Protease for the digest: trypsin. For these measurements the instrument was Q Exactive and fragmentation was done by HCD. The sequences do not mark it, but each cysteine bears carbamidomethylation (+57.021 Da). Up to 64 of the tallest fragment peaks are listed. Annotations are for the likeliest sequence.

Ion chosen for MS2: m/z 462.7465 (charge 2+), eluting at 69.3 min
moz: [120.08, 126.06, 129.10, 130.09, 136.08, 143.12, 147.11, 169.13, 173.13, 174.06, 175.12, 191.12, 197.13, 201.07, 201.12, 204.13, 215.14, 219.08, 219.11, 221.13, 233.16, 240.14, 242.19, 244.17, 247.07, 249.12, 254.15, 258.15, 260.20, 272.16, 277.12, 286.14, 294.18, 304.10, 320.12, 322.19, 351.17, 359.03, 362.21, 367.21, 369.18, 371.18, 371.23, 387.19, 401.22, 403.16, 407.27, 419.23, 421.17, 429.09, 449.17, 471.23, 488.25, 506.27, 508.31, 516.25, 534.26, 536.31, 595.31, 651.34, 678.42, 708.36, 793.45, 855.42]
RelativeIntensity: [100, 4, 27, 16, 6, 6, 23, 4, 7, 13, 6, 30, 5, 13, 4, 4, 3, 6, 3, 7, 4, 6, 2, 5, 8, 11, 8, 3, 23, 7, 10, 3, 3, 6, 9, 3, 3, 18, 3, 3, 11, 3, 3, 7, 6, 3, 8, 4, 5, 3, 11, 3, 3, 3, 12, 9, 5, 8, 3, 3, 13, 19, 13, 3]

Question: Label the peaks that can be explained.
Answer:
147.11,y1 +K
260.20,y2 +I
407.27,y3 +F
508.31,y4 +T
678.42,y6 +GI
793.45,y7 +D
247.07,b2 +MD
304.10,b3 +G
129.10,y1-H2O
130.09,y1-NH3
242.19,y2-H2O
219.08,a2
254.15,internal GIT-H2O
272.16,internal GIT
286.14,internal DGI
362.21,internal ITF
387.19,internal DGIT
419.23,internal GITF
120.08,immonium F

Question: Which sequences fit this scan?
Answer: {"MDGITFIK": "99%"}

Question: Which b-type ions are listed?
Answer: b2 and b3.

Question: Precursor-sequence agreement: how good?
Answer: The m/z should be 462.7466 in theory, so the error is -0.2 ppm.

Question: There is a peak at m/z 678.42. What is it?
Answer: m/z 678.42 corresponds to y6, i.e. the last 6 residues (GITFIK), charge 1+.